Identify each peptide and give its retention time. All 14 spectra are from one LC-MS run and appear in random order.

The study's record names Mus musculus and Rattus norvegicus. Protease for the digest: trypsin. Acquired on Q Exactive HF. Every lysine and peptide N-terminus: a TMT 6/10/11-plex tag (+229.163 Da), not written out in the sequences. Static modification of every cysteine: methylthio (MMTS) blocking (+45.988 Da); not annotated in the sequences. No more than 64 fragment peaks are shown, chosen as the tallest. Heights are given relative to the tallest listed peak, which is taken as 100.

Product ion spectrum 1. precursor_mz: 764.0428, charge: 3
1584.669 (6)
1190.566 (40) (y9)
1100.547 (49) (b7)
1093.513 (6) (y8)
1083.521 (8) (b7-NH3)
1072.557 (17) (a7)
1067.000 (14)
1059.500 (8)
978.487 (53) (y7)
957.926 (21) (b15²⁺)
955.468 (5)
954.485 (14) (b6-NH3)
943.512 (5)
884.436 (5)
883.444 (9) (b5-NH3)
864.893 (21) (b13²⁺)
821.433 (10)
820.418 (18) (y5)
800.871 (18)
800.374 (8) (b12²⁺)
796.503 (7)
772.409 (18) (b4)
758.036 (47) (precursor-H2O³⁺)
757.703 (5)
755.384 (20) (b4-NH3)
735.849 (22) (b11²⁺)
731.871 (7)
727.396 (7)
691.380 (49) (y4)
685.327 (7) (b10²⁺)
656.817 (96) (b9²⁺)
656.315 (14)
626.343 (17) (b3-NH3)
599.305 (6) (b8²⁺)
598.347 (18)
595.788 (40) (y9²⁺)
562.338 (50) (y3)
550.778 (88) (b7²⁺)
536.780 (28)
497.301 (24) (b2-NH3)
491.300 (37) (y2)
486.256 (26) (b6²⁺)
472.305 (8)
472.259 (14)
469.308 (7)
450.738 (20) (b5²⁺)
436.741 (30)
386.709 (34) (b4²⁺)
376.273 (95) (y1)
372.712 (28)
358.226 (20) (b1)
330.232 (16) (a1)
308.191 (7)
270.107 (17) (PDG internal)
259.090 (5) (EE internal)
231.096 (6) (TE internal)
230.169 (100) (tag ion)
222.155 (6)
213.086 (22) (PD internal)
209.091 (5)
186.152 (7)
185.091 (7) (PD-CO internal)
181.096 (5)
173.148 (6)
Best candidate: QREEQAEPDGTEEADK, 99%
Retention time: 61.3 min

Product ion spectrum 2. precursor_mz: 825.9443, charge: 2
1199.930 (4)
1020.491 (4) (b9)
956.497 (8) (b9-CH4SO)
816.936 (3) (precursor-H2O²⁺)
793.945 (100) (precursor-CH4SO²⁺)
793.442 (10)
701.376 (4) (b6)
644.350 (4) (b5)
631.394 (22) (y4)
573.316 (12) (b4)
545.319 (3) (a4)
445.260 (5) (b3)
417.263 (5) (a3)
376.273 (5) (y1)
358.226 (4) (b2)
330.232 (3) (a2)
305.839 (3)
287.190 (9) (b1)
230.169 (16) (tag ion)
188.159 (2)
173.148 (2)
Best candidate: GASQAGM(+15.99)TAPGTK, 99%
Retention time: 61.9 min

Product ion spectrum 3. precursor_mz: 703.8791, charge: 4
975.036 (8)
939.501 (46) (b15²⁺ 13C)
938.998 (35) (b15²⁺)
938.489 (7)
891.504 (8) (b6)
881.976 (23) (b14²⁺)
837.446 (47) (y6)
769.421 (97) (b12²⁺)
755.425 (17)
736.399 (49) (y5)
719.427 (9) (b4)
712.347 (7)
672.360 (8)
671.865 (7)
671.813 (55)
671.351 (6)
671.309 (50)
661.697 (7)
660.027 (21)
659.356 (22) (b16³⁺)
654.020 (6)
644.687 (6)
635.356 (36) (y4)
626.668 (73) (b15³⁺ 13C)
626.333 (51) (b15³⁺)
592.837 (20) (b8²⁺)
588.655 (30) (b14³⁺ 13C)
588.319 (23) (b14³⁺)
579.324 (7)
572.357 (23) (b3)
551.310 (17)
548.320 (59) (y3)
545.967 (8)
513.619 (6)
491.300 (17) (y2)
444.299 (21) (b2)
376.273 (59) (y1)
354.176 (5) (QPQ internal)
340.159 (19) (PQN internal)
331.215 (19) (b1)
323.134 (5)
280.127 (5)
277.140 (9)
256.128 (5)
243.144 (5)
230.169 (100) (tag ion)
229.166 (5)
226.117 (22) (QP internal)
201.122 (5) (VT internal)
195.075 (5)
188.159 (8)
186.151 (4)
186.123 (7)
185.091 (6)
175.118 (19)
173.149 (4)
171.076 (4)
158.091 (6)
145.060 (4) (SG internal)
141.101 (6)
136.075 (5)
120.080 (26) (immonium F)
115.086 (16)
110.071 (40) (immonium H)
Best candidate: TLQFTAHRPAGQPQNVTTSGDK, 99%
Retention time: 94.5 min

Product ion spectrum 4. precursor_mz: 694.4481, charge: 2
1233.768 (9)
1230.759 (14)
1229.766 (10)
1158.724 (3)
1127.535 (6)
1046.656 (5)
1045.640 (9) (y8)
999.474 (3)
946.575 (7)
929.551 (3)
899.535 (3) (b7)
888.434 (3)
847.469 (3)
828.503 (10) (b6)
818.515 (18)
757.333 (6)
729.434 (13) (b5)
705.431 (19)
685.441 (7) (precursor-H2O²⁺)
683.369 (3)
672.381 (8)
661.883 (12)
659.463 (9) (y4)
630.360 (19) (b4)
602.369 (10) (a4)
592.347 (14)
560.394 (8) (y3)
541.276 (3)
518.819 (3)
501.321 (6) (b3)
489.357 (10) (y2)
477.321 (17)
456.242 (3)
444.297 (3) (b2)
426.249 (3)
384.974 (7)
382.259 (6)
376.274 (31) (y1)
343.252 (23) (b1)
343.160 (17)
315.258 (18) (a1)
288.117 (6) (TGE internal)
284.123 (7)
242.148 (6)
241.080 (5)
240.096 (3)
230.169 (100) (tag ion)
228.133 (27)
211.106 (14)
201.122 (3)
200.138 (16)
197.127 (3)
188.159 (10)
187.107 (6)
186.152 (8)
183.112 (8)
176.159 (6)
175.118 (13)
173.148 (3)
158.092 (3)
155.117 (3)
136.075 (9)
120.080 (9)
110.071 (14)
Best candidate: LTGEVVALK, 99%
Retention time: 150.0 min

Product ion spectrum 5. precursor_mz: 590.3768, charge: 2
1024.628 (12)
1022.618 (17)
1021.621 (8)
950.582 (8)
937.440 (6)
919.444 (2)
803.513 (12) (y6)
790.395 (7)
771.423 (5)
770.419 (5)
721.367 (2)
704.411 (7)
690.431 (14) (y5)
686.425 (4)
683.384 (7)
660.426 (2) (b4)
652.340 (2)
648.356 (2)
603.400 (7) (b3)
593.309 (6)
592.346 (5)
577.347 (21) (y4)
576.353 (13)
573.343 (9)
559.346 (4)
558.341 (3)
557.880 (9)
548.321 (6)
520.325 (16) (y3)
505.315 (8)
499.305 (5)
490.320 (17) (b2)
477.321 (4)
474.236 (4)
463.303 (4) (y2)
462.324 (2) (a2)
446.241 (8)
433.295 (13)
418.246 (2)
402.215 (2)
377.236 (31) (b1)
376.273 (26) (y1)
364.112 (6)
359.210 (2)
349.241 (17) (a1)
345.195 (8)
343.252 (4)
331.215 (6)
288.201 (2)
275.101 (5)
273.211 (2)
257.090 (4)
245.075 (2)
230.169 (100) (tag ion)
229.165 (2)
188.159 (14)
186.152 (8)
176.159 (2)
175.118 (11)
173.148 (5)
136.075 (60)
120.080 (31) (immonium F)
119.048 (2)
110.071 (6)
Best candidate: FLLGGSK, 99%
Looks chimeric with: ITEIYEGTSEIQR, charge 3, m/z 589.98; its peaks: y1 175.118, b3 573.343, b4 686.425, y7 790.395, y8 919.444
Retention time: 145.4 min

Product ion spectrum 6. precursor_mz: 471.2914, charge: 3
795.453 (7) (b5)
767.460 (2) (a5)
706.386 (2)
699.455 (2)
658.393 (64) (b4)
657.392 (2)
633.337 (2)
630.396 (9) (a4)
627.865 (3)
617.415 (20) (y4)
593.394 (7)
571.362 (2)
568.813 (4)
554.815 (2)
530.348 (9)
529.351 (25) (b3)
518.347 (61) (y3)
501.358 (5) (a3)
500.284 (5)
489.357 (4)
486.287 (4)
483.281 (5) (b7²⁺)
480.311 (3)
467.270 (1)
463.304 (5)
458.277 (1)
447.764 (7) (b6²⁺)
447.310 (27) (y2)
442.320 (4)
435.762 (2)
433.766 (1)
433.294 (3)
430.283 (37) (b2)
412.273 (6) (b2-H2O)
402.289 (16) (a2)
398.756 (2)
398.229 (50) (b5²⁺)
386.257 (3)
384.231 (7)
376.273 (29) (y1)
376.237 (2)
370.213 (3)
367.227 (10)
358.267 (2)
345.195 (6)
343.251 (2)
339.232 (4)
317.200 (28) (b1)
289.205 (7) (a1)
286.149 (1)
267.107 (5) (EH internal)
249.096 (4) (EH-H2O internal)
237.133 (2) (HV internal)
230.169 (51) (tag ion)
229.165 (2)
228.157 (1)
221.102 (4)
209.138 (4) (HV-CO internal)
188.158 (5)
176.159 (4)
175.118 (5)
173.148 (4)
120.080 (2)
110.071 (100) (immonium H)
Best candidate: SIVEHVAAK, 99%
Retention time: 88.9 min

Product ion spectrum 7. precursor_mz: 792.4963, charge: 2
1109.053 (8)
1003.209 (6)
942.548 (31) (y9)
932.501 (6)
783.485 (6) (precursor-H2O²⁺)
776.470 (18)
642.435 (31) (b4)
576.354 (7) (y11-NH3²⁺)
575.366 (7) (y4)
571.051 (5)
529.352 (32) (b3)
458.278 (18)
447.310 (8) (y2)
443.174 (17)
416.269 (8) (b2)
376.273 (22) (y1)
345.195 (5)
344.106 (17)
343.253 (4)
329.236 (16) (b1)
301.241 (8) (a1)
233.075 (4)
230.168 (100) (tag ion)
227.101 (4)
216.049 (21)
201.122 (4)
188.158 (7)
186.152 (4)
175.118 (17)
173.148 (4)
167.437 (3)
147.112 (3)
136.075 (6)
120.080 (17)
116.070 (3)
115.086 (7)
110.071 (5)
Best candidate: VSLLPGGGVGAAK, 99%
Retention time: 149.8 min

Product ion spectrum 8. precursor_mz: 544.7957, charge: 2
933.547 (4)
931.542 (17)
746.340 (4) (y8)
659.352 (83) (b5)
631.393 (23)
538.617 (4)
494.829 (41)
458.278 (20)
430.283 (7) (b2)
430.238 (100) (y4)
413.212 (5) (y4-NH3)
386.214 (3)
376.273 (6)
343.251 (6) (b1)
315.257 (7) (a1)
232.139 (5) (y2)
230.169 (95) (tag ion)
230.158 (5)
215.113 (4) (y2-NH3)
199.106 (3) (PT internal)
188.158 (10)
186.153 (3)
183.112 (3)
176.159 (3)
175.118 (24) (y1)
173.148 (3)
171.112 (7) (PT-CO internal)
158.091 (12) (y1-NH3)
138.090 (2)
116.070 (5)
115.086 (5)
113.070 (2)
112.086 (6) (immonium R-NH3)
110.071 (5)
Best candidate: ISGGDPTGR, 98%
Retention time: 63.3 min

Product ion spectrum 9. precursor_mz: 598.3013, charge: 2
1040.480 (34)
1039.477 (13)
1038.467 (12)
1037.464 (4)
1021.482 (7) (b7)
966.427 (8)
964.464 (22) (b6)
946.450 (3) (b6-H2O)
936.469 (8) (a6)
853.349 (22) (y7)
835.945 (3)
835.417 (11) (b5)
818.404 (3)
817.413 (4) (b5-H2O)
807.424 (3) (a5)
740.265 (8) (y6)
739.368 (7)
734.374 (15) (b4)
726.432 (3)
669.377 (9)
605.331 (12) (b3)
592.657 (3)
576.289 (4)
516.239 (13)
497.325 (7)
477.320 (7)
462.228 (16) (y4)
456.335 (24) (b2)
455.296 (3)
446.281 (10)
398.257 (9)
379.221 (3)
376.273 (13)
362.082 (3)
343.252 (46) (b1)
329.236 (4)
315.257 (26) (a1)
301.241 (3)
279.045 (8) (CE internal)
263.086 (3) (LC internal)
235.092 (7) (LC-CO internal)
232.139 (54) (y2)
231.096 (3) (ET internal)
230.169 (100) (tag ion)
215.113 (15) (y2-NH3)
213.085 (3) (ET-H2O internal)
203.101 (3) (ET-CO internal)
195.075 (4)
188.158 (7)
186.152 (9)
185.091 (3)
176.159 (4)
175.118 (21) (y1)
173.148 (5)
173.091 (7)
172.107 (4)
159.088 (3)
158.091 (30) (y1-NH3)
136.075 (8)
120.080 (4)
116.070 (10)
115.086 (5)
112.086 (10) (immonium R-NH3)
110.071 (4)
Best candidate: LLCETEGR, 99%
Retention time: 129.4 min

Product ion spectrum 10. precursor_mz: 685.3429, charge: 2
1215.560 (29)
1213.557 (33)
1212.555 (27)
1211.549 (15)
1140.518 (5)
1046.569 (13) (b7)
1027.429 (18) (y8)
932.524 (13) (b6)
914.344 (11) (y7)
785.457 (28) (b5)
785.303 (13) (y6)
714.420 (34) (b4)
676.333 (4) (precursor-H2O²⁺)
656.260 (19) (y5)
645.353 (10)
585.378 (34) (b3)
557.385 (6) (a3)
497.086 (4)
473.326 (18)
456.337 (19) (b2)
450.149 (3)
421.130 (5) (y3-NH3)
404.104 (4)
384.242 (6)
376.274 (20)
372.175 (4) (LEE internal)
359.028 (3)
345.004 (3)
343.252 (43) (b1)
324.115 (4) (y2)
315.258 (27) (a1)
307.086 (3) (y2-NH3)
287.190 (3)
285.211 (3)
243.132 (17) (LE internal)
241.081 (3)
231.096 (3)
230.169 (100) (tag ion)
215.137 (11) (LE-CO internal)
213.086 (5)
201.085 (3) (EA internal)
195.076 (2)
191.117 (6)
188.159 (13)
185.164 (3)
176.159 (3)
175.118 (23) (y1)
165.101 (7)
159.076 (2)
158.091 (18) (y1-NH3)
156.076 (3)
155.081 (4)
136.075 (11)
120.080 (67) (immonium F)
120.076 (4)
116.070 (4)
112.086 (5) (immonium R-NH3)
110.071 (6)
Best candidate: LLEEAFNCR, 99%
Retention time: 167.9 min

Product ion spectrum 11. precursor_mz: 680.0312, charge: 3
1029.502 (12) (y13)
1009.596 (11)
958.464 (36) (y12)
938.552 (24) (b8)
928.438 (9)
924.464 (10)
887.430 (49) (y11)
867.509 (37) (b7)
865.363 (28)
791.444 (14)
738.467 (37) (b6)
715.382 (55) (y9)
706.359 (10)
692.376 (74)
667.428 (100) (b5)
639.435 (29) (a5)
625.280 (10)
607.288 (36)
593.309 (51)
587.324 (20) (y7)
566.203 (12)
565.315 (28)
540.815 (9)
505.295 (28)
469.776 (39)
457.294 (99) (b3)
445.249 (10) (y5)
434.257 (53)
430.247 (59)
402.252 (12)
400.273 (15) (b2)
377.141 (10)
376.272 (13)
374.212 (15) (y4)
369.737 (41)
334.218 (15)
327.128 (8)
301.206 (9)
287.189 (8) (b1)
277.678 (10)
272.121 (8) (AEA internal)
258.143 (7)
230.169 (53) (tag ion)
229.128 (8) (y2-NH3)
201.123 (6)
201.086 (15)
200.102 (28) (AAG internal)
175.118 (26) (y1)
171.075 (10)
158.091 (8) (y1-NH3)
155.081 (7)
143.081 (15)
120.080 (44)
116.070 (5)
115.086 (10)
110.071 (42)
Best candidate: GLGPLAEAAAAGDGAAAAGAAR, 99%
Retention time: 157.3 min

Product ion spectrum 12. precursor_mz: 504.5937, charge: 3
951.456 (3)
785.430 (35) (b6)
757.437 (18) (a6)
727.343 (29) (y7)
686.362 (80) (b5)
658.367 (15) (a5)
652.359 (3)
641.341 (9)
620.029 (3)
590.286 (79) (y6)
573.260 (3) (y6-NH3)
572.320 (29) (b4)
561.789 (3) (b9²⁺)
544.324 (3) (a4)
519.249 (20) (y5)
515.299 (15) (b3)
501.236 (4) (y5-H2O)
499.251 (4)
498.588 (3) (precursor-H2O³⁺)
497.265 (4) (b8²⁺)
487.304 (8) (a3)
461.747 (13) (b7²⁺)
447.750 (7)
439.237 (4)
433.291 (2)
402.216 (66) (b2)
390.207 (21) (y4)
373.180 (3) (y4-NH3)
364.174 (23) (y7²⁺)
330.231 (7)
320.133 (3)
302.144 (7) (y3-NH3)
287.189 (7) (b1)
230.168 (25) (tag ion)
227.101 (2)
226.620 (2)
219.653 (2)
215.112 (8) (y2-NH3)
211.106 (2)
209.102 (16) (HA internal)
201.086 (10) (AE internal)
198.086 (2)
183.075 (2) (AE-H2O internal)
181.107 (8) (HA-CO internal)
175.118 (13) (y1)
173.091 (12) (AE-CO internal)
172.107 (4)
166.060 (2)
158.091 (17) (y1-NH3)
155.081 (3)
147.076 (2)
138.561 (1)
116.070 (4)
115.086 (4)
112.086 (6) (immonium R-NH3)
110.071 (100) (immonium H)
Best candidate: GDLGNVHAEASGR, 99%
Retention time: 62.5 min

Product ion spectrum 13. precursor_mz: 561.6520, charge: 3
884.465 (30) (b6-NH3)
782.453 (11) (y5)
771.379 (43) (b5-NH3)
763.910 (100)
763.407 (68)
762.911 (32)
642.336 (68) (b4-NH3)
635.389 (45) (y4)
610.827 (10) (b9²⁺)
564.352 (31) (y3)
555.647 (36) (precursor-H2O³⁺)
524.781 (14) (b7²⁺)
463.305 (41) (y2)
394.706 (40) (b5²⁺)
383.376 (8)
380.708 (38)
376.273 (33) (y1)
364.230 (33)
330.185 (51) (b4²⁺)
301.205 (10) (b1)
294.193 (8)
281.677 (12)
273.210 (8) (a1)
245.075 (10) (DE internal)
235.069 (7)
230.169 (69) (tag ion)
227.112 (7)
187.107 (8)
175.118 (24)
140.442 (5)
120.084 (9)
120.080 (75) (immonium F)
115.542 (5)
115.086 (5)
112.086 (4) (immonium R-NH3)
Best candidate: ASRDEIFATSK, 99%
Retention time: 97.4 min

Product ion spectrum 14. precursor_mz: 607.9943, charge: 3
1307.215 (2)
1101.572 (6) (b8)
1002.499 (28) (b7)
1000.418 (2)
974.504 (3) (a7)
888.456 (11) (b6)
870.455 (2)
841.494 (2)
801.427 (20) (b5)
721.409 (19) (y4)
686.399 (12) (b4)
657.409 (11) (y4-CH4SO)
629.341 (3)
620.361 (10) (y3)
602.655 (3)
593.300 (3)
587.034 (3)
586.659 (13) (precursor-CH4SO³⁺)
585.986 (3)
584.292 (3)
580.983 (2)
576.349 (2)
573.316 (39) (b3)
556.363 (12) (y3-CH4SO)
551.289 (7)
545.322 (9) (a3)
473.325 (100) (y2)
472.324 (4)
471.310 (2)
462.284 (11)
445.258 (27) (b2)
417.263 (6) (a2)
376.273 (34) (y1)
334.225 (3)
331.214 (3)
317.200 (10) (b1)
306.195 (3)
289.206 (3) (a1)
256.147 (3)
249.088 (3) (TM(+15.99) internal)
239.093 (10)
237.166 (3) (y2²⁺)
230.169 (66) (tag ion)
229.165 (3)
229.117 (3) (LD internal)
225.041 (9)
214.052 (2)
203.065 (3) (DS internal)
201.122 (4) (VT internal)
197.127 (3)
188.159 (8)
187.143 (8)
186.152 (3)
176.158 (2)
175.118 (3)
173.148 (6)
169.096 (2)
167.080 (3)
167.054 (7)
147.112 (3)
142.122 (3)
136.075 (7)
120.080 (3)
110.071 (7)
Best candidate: SQQLDSNVTM(+15.99)PK, 99%
Retention time: 94.3 min